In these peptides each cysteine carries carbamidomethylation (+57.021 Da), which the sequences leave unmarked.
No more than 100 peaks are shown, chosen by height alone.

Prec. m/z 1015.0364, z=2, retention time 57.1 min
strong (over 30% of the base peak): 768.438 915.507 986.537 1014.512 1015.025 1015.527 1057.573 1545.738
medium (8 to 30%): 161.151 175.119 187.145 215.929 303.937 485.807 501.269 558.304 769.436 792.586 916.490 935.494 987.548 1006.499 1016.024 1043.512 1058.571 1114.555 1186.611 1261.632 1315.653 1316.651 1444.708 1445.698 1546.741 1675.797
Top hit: KLLETEEEAAFPLGGATPR [99%]
Chemical formula: C90H145N23O30; Monoisotopic mass: 2028.0528 Da; Matched intensity: 77%; Cleavages seen: 11 of 18; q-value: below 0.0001; Taxon: Mus musculus; Measured neutral mass: 2028.058 Da; Residues the ladder does not order: K1-E4, P12-L13, G15-P18
Matched peaks: [(175.119, "y1"), (501.269, "y5"), (558.304, "y6"), (768.438, "y8"), (769.436, "y8 13C"), (915.507, "y9"), (986.537, "y10"), (987.548, "y10 13C"), (1006.499, "prec-NH3²⁺"), (1015.025, "prec²⁺"), (1015.527, "a9"), (1043.512, "b9"), (1057.573, "y11"), (1058.571, "y11 13C"), (1114.555, "b10"), (1186.611, "y12"), (1261.632, "b11"), (1315.653, "y13"), (1316.651, "y13 13C"), (1444.708, "y14"), (1545.738, "y15"), (1546.741, "y15 13C")]

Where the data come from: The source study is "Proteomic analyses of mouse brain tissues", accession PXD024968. Sampled organism(s): Mus musculus. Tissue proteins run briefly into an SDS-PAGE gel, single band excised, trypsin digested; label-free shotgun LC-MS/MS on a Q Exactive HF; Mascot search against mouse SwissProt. Protease used: trypsin. Acquired on Q Exactive HF with HCD.